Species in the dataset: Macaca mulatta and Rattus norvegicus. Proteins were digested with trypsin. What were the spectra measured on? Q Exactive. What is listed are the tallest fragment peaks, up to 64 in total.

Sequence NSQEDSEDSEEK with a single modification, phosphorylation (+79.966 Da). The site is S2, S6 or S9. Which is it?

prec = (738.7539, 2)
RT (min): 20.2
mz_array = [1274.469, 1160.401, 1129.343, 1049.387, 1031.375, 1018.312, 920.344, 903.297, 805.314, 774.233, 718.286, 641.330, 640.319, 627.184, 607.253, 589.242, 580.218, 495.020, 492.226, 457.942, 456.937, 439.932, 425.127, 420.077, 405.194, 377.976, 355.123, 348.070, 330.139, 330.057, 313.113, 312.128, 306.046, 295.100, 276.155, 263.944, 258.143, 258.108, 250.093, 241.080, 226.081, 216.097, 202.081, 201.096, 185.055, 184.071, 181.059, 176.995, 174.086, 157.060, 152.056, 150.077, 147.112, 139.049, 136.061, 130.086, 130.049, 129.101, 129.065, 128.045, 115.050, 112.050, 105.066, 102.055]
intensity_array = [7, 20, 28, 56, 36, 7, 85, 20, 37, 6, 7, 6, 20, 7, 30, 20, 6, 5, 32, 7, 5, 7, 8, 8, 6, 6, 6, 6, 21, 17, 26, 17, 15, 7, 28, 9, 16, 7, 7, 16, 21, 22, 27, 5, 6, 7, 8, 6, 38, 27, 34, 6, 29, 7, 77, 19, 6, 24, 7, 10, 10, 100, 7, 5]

A modification at S6 accounts for y4 at 492.226 and y5 at 607.253, whereas one at S9 does not. b2 at 202.081, b3 at 330.139 and y7 at 903.297 can be explained by S6 but not by S2. The modification resides on S6; written in full, NSQEDS[Phospho]EDSEEK.

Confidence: high
Matched peaks: 147.112 y1, 276.155 y2, 405.194 y3, 492.226 y4, 607.253 y5, 903.297 y7, 1018.312 y8, 202.081 b2, 330.139 b3, 129.101 y1-H2O, 130.086 y1-NH3, 258.143 y2-H2O, 589.242 y5-H2O, 718.286 y6-H2O, 805.314 y7-H3PO4, 920.344 y8-H3PO4, 1049.387 y9-H3PO4, 1129.343 y9-H2O, 184.071 b2-H2O, 185.055 b2-NH3, 312.128 b3-H2O, 313.113 b3-NH3, 174.086 a2, 216.097 internal SQ, 258.108 internal QE, 102.055 immonium E